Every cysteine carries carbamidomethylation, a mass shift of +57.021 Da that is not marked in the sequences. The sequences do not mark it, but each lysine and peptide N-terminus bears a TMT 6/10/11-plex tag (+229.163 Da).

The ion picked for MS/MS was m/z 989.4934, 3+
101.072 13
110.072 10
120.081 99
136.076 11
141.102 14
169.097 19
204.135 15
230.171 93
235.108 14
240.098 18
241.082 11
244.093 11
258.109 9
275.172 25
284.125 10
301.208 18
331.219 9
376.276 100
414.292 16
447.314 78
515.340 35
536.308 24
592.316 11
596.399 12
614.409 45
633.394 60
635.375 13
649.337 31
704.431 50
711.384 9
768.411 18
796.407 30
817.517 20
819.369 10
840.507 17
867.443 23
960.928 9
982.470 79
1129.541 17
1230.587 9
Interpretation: TSSSGFADFTSFGNEEQQLAWAK (99%)
Formula: C127[13C]8H198N30[15N]2O43
Mass error: +2.8 ppm
Share of listed intensity explained: 71%
Bonds covered: 13 of 22
Source protein: Epidermal growth factor receptor substrate 15-like 1 (Eps15l1, Q60902)
Order not shown by the fragments: S11-Q18
Assigned peaks: 376.276 is y1 | 120.081 is Imm-F | 230.171 is tag ion | 982.470 is b8 | 447.314 is y2 | 633.394 is y3 | 704.431 is y4 | 649.337 is b5 | 796.407 is b6 | 867.443 is b7 | 817.517 is y5 | 240.098 is int. EQ-H2O | 768.411 is a6 | 1129.541 is b9 | 235.108 is int. SF | 101.072 is Imm-Q | 592.316 is b4 | 244.093 is int. NE | 1230.587 is b10 | 258.109 is int. EQ | 331.219 is b1

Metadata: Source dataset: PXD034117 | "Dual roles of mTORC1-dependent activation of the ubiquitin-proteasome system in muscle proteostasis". The sample material stems from Mus musculus. Sample conditions: material: skeletal muscle. Peptides were generated by digestion with trypsin. Which instrument? Q Exactive HF.